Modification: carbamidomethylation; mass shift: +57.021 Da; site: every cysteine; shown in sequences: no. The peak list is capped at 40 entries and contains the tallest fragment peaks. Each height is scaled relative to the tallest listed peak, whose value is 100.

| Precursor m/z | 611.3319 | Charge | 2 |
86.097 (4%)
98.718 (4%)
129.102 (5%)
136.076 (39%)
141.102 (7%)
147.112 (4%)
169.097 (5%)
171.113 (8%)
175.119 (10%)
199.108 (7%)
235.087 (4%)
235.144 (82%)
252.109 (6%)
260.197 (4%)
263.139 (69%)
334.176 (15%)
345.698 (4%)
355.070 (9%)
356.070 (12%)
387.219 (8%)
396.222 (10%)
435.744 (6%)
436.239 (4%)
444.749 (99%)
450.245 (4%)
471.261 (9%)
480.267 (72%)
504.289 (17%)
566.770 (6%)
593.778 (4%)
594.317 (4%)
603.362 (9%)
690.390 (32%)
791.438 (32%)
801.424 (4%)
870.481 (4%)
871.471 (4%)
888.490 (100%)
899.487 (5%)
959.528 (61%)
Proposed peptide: YVAPTSVSNKR
Reliability: 99%
Modifications: none | Mass error: -1.7 ppm | Matched intensity: 90% | Cleavages seen: 7 of 10 | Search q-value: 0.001 | From protein: Uncharacterized protein (PBR_0146, D8DXW1) | Position in protein: 510-520
Fragment assignments: y8+ (888.490) | y8++ (444.749) | a2+ (235.144) | y9++ (480.267) | b2+ (263.139) | y9+ (959.528) | imm. Y (136.076) | y6+ (690.390) | y7+ (791.438) | y4+ (504.289) | b3+ (334.176) | y1+ (175.119) | y7++ (396.222) | y5+ (603.362) | y9-H2O++ (471.261) | int. VA (171.113) | y7-H2O++ (387.219) | int. AP-CO (141.102) | int. PT (199.108) | y8-H2O++ (435.744) | int. AP (169.097) | y8-NH3+ (871.471) | y6++ (345.698) | y8-NH3++ (436.239) | y8-H2O+ (870.481)

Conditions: Source species: Segatella baroniae B14. Recorded for this sample: strain: B14; material: cells; medium: M2-B. Protease used: trypsin. Fragment spectra were generated by HCD and measured on Q Exactive HF.